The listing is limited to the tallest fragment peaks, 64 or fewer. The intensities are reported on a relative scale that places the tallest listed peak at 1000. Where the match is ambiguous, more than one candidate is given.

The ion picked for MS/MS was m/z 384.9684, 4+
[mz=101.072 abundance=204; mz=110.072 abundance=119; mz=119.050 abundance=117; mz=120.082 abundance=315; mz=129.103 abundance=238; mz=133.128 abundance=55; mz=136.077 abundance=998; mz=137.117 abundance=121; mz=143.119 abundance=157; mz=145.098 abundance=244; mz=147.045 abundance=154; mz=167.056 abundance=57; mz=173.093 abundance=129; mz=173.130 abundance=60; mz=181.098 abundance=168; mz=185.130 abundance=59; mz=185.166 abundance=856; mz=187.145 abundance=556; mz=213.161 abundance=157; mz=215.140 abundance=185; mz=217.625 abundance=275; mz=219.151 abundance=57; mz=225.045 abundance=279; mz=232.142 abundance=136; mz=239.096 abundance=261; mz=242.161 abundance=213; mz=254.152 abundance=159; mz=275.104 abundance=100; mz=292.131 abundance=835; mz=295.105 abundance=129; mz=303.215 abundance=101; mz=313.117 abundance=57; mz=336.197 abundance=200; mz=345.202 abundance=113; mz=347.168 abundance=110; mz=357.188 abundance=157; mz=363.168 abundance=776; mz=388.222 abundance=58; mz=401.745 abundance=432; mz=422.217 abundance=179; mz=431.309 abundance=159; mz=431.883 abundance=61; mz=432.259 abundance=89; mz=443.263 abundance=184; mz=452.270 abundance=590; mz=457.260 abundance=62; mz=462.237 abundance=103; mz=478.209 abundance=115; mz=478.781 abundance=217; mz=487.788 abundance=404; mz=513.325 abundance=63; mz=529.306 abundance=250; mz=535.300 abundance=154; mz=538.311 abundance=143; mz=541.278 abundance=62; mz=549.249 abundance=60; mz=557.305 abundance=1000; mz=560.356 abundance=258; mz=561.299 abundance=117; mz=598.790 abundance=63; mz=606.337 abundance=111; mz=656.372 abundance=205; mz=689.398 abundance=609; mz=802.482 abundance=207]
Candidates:
* YQAVTATLEEKRK - confident
Precursor mass error: +8.9 ppm
Bond coverage: 10 of 12
Observed mass: 1535.844 Da
Residues the ladder does not order: Y1-Q2, R12-K13
Labelled peaks: 303.215 y2; 431.309 y3; 560.356 y4; 689.398 y5; 345.202 y5^2+; 802.482 y6; 401.745 y6^2+; 452.270 y7^2+; 487.788 y8^2+; 538.311 y9^2+; 292.131 b2; 363.168 b3; 462.237 b4; 129.103 y1-18; 336.197 y5-18^2+; 443.263 y7-18^2+; 478.781 y8-18^2+; 529.306 y9-18^2+; 275.104 b2-17; 145.098 int(TA-28); 173.093 int(TA); 187.145 int(TL-28); 215.140 int(TL); 101.072 imm. Q; 136.077 imm. Y

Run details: Source organism: Homo sapiens. Experimental condition: extract: whole proteome; method: triplex SILAC (light/medium/heavy), basic reversed-phase fractionation, Q Exactive; silac mix: light DMSO, medium lenalidomide 1 uM, heavy lenalidomide 10 uM; fraction: 22. Proteolytic enzyme: trypsin. Precursor fragmentation: HCD.